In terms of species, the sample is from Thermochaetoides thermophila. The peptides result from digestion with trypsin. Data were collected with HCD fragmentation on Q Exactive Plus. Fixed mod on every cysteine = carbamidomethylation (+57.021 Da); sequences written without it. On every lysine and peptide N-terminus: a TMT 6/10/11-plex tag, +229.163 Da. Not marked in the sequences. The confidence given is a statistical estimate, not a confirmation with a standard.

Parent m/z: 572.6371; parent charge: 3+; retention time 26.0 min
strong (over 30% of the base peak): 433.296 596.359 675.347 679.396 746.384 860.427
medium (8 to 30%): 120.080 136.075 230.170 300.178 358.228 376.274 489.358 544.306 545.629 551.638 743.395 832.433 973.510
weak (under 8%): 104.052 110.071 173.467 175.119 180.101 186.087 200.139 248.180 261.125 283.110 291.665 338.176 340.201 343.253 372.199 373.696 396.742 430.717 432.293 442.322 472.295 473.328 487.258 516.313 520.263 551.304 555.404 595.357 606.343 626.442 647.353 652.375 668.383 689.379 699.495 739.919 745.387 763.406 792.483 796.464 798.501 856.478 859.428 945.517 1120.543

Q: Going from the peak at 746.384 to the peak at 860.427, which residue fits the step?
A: The separation is 114.043, consistent with asparagine (N) at residue mass 114.043.

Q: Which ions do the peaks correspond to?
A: y1+ +K = 376.27, y2+ +G = 433.30, y3+ +Y = 596.36, y4+ +M(ox) = 743.40, y4++ = 372.20, y5+ +I = 856.48, b1+ +Q = 358.23, b2+ +W = 544.31, b3+ +M = 675.35, b4+ +A = 746.38, b5+ +N = 860.43, b6+ +I = 973.51, b7+ +M(ox) = 1120.54, y4-CH4SO+ = 679.40, y4-CH4SO++ = 340.20, y5-CH4SO+ = 792.48, a2+ = 516.31, a3+ = 647.35, a5+ = 832.43, a6+ = 945.52, p-CH4SO+++ = 551.30, int(AN) = 186.09, int(IM(ox)) = 261.13, imm M = 104.05, imm Y = 136.08, tag ion = 230.17, p-CH4SO+++ iso1 = 551.64

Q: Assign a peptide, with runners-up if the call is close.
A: QWMANIM(ox)YGK
ID confidence: 0.99

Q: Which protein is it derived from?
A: Branched-chain-amino-acid aminotransferase (CTHT_0062930, G0SE93, Chaetomium thermophilum), residues 393 to 402.

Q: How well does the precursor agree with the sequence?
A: The theoretical m/z is 572.6386, which gives an error of -2.7 ppm.